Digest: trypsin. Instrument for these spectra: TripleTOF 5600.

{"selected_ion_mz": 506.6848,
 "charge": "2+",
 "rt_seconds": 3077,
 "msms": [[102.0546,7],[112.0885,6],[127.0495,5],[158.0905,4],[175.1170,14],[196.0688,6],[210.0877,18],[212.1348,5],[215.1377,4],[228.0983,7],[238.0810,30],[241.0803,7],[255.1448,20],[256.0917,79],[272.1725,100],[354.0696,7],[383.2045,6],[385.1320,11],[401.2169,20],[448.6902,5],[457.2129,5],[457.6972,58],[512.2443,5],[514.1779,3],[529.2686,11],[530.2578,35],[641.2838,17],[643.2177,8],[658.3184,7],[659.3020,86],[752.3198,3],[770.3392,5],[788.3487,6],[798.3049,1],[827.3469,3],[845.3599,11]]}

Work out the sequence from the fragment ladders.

Precursor record: m/z 506.6848 | charge 2+ | neutral mass 1011.355 Da.

y series from the C-terminal end, starting value H2O + H+ (19.018):
y1 175.1170: +156.0992 = R
y2 272.1725: +97.0555 = P
y3 401.2169: +129.0444 = E
y4 530.2578: +129.0409 = E
y5 659.3020: +129.0442 = E
y6 788.3487: +129.0467 = E
y7 845.3599: +57.0112 = G
The gap from the last y ion to the whole peptide (MH+) is 167.00, which corresponds to S(+79.97)

S[Phospho]GEEEEPR is the matched peptide, and its calculated mass is 1011.355 Da.

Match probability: 99%
Assignments: 102.0546 (imm(E)), 112.0885 (imm(R-NH3)), 127.0495 (b2-H3PO4+), 158.0905 (y1-NH3+), 175.1170 (y1+), 255.1448 (y2-NH3+), 256.0917 (b3-H3PO4+), 272.1725 (y2+), 354.0696 (b3+), 383.2045 (y3-H2O+), 385.1320 (b4-H3PO4+), 401.2169 (y3+), 457.6972 (p-H3PO4++), 512.2443 (y4-H2O+), 514.1779 (b5-H3PO4+), 530.2578 (y4+), 641.2838 (y5-H2O+), 643.2177 (b6-H3PO4+), 659.3020 (y5+), 770.3392 (y6-H2O+), 788.3487 (y6+), 827.3469 (y7-H2O+), 845.3599 (y7+)